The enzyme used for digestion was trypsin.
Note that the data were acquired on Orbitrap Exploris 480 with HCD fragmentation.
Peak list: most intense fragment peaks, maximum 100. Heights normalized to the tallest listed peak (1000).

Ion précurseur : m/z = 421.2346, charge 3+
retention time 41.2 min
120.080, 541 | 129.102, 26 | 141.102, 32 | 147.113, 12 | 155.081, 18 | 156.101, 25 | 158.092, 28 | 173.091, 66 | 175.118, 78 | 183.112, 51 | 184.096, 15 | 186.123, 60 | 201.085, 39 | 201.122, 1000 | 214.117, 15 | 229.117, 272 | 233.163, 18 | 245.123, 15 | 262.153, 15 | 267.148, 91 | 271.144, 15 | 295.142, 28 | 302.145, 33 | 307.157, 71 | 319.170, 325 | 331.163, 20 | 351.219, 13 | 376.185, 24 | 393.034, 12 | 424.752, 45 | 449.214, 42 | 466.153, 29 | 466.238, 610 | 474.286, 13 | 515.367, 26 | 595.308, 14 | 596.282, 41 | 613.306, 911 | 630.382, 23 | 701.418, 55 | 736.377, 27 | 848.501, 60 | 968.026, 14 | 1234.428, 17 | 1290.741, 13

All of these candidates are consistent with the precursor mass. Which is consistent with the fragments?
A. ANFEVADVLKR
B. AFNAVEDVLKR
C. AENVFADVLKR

The peptide is AENVFADVLKR (C). Per candidate, the matched b and y ions number 5 for A, 3 for B and 9 for C.

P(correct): 99%
Ions assigned: 175.118 y1+; 515.367 y4+; 630.382 y5+; 701.418 y6+; 351.219 y6++; 848.501 y7+; 424.752 y7++; 474.286 y8++; 201.085 b2+; 158.092 y1-NH3+; 173.091 a2+; 120.080 imm. F